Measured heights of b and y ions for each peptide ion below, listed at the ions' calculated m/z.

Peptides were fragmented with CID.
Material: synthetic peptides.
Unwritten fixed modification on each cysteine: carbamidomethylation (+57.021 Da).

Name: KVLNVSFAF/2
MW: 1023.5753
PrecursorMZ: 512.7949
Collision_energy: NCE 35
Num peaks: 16
166.086 33 y1
228.171 2 b2
237.123 33 y2
341.255 13 b3
384.192 10 y3
394.737 2 b7^2+
430.255 46 b8^2+
455.298 10 b4
471.224 56 y4
554.366 77 b5
570.292 13 y5
641.398 12 b6
684.335 16 y6
788.466 55 b7
797.419 6 y7
859.504 100 b8

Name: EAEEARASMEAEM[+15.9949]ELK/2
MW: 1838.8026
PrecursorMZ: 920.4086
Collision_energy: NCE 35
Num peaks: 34
260.197 10 y2
330.130 10 b3
389.239 7 y3
459.172 10 b4
530.209 2 b5
536.275 43 y4
552.735 5 b10^2+
588.253 5 b11^2+
652.775 13 b12^2+
665.317 6 y5
686.310 29 b6
691.326 38 y12^2+
726.292 9 b13^2+
736.355 45 y6
755.847 56 y13^2+
757.348 14 b7
790.814 28 b14^2+
820.369 18 y14^2+
844.380 21 b8
847.356 17 b15^2+
855.887 78 y15^2+
865.397 11 y7
975.420 57 b9
996.438 8 y8
1083.470 15 y9
1104.463 100 b10
1154.507 19 y10
1175.500 46 b11
1304.542 83 b12
1310.608 17 y11
1381.645 9 y12
1451.578 12 b13
1580.620 43 b14
1693.704 17 b15

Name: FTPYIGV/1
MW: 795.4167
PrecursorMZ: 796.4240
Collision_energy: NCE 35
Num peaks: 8
288.192 2 y3
346.176 2 b3
451.255 1 y4
509.239 10 b4
548.308 100 y5
622.324 73 b5
649.356 2 y6
679.345 22 b6

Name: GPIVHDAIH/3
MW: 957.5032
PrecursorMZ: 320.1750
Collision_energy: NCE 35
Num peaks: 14
155.081 12 b2
156.077 5 y1
252.650 5 b5^2+
268.166 2 b3
269.161 3 y2
296.646 20 y5^2+
340.198 2 y3
346.180 27 y6^2+
367.234 4 b4
402.224 3 b8^2+
402.722 100 y7^2+
451.248 7 y8^2+
455.225 6 y4
592.284 4 y5

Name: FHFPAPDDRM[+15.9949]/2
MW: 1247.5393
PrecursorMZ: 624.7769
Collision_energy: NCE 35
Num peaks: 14
285.135 42 b2
322.154 2 y2
432.203 88 b3
437.181 9 y3
482.713 12 y8^2+
542.254 1 b9^2+
551.243 5 y9^2+
600.293 7 b5
649.261 7 y5
720.298 3 y6
812.373 7 b7
817.351 100 y7
927.400 2 b8
964.419 50 y8

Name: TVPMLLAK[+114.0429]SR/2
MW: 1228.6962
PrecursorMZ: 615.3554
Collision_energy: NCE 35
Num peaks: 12
201.123 1 b2
262.151 2 y2
429.217 1 b4
504.289 3 y3
515.297 100 y8^2+
542.301 1 b5
575.326 4 y4
655.385 1 b6
688.410 3 y5
801.494 2 y6
968.560 2 b8
1029.587 5 y8

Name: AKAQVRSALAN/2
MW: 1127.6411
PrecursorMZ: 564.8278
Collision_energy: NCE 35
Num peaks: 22
200.139 10 b2
204.098 6 y2
271.176 3 b3
317.182 2 y3
365.714 2 y7^2+
399.235 6 b4
406.741 4 b8^2+
429.743 4 y8^2+
463.283 41 b9^2+
465.262 7 y9^2+
475.251 4 y5
498.303 100 b5
529.309 23 y10^2+
631.352 21 y6
654.405 12 b6
730.421 13 y7
741.437 4 b7
812.474 16 b8
858.479 22 y8
925.558 19 b9
929.516 63 y9
996.595 11 b10

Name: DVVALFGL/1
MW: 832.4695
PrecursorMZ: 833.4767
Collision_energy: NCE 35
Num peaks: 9
314.171 4 b3
336.192 2 y3
385.208 16 b4
449.276 7 y4
498.292 41 b5
520.313 9 y5
619.381 6 y6
645.361 100 b6
702.382 47 b7

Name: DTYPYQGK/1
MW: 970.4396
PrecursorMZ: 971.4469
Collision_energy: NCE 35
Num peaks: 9
332.193 5 y3
477.198 2 b4
495.256 3 y4
592.309 100 y5
640.261 2 b5
755.372 18 y6
768.320 8 b6
825.341 5 b7
856.420 48 y7

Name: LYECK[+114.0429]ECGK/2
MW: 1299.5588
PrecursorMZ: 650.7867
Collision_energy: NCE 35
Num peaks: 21
204.134 1 y2
277.155 26 b2
364.165 14 y3
368.176 1 y5^2+
404.687 1 b5^2+
406.197 7 b3
448.192 3 y6^2+
493.208 20 y4
512.713 31 y7^2+
549.223 4 b7^2+
566.228 5 b4
577.734 5 b8^2+
594.245 100 y8^2+
735.345 18 y5
808.366 7 b5
895.376 52 y6
937.408 8 b6
1024.419 56 y7
1097.439 6 b7
1154.460 2 b8
1187.482 2 y8

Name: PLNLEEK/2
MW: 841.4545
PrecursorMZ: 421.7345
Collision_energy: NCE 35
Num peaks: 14
147.113 6 y1
211.144 19 b2
259.645 1 y4^2+
276.155 30 y2
316.666 1 y5^2+
325.187 13 b3
373.208 3 y6^2+
405.198 9 y3
438.271 6 b4
518.282 15 y4
567.314 25 b5
632.325 100 y5
696.356 7 b6
745.409 29 y6